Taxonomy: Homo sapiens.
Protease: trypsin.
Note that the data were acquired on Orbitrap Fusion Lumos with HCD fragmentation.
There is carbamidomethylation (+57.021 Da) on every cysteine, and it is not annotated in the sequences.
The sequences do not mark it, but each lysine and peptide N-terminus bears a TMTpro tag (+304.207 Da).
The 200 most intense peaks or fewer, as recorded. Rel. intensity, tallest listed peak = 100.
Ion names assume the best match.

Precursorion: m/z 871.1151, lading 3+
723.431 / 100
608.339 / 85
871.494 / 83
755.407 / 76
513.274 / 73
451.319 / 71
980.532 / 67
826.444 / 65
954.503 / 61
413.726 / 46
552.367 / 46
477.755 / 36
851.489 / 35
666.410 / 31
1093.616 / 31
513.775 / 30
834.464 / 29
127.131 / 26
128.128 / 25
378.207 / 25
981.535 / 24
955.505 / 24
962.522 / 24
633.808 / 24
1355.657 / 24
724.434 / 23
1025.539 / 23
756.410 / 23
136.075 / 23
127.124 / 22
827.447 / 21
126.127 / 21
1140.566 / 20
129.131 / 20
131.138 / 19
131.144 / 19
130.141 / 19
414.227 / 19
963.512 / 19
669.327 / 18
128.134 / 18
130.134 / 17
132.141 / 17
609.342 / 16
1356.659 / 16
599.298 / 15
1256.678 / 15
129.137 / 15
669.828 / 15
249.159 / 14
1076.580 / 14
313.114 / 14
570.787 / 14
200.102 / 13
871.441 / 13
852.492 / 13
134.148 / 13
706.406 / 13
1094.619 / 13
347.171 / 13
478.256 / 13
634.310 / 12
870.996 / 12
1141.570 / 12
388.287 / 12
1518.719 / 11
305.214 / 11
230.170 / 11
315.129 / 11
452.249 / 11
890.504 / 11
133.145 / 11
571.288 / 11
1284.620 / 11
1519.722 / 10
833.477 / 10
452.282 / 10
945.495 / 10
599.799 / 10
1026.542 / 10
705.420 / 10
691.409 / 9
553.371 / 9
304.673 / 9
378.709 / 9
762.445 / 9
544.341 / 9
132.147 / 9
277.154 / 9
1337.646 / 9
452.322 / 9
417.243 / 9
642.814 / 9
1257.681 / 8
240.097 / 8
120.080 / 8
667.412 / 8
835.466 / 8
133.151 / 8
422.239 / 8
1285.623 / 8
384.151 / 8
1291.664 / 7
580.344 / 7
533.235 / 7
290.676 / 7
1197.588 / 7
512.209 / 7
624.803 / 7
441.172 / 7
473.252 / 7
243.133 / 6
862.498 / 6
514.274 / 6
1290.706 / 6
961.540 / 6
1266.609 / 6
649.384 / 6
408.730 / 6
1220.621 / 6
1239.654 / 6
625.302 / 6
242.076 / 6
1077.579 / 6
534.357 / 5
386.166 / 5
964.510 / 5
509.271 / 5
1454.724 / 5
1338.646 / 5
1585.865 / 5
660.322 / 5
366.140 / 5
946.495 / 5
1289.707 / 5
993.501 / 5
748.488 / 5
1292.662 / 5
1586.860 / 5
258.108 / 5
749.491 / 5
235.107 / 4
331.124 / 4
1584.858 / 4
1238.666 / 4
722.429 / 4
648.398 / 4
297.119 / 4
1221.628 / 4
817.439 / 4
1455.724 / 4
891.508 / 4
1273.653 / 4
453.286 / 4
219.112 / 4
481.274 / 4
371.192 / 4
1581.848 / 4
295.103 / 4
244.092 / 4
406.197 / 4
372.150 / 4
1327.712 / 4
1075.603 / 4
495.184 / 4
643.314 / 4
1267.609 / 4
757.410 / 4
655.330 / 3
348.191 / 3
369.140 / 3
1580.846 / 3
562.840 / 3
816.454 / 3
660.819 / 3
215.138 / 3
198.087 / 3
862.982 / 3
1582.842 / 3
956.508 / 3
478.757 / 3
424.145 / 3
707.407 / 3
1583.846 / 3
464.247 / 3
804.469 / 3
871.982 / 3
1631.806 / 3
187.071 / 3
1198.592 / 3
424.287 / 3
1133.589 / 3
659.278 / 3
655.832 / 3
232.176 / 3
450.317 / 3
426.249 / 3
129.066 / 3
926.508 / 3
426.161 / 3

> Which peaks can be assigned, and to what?
- 451.319: y1 +K
- 552.367: y2 +T
- 666.410: y3 +N
- 723.431: y4 +G
- 851.489: y5 +Q
- 426.249: y5++
- 980.532: y6 +E
- 1093.616: y7 +I
- 1256.678: y8 +Y
- 1327.712: y9 +A
- 452.249: b1 +M(ox)
- 509.271: b2 +G
- 608.339: b3 +V
- 755.407: b4 +F
- 826.444: b5 +A
- 954.503: b6 +Q
- 1025.539: b7 +A
- 1140.566: b8 +D
- 1197.588: b9 +G
- 1284.620: b10 +S
- 1355.657: b11 +A
- 1518.719: b12 +Y
- 1631.806: b13 +I
- 534.357: y2-H2O
- 648.398: y3-H2O
- 649.384: y3-NH3
- 705.420: y4-H2O
- 706.406: y4-NH3
- 833.477: y5-H2O
- 834.464: y5-NH3
- 417.243: y5-H2O++
- 962.522: y6-H2O
- 963.512: y6-NH3
- 1075.603: y7-H2O
- 1076.580: y7-NH3
- 1238.666: y8-H2O
- 1239.654: y8-NH3
- 993.501: y16-H2O++
- 544.341: b3-CH4SO
- 691.409: b4-CH4SO
- 762.445: b5-CH4SO
- 890.504: b6-CH4SO
- 961.540: b7-CH4SO
- 1133.589: b9-CH4SO
- 1220.621: b10-CH4SO
- 1266.609: b10-H2O
- 1291.664: b11-CH4SO
- 1337.646: b11-H2O
- 1454.724: b12-CH4SO
- 481.274: a2
- 580.344: a3
- 926.508: a6
- 187.071: int AD
- 200.102: int AQ
- 215.138: int IE-CO
- 219.112: int FA
- 235.107: int AY
- 240.097: int EQ-H2O
- 243.133: int IE
- 244.092: int ADG
- 249.159: int YI-CO
- 258.108: int EQ
- 277.154: int YI
- 315.129: int QAD
- 331.124: int ADGS
- 347.171: int FAQ
- 348.191: int AYI
- 371.192: int IEQ
- 372.150: int QADG
- 386.166: int AQAD
- 406.197: int YIE
- 120.080: imm F
- 136.075: imm Y
- 305.214: whole tag
- 126.127: reporter ion
- 127.124: reporter ion
- 127.131: reporter ion
- 128.128: reporter ion
- 128.134: reporter ion
- 129.131: reporter ion
- 129.137: reporter ion
- 130.134: reporter ion
- 130.141: reporter ion
- 131.138: reporter ion
- 131.144: reporter ion
- 132.141: reporter ion
- 132.147: reporter ion
- 133.145: reporter ion
- 133.151: reporter ion
- 134.148: reporter ion
- 452.322: y1 M+1
- 553.371: y2 M+1
- 609.342: b3 M+1
- 667.412: y3 M+1
- 707.407: y4-NH3 M+1
- 724.434: y4 M+1
- 756.410: b4 M+1
- 757.410: b4 M+2
- 827.447: b5 M+1
- 835.466: y5-NH3 M+1
- 852.492: y5 M+1
- 891.508: b6-CH4SO M+1
- 955.505: b6 M+1
- 956.508: b6 M+2
- 964.510: y6-NH3 M+1
- 981.535: y6 M+1
- 1026.542: b7 M+1
- 1077.579: y7-NH3 M+1
- 1094.619: y7 M+1
- 1141.570: b8 M+1
- 1198.592: b9 M+1
- 1221.628: b10-CH4SO M+1
- 1257.681: y8 M+1
- 1267.609: b10-H2O M+1
- 1285.623: b10 M+1
- 1292.662: b11-CH4SO M+1
- 1338.646: b11-H2O M+1
- 1356.659: b11 M+1
- 1455.724: b12-CH4SO M+1
- 1519.722: b12 M+1

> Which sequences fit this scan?
M(ox)GVFAQADGSAYIEQGNTK [confident, 99%]

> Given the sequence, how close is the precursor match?
Theory gives m/z 871.1154; the error is then -0.4 ppm.

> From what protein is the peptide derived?
Exosome complex component RRP41 (EXOSC4, Q9NPD3), residues 29 to 47.

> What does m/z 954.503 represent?
mz=954.503; ion=b6; description=the first 6 residues (MGVFAQ), charge 1+

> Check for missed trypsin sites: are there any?
No missed sites.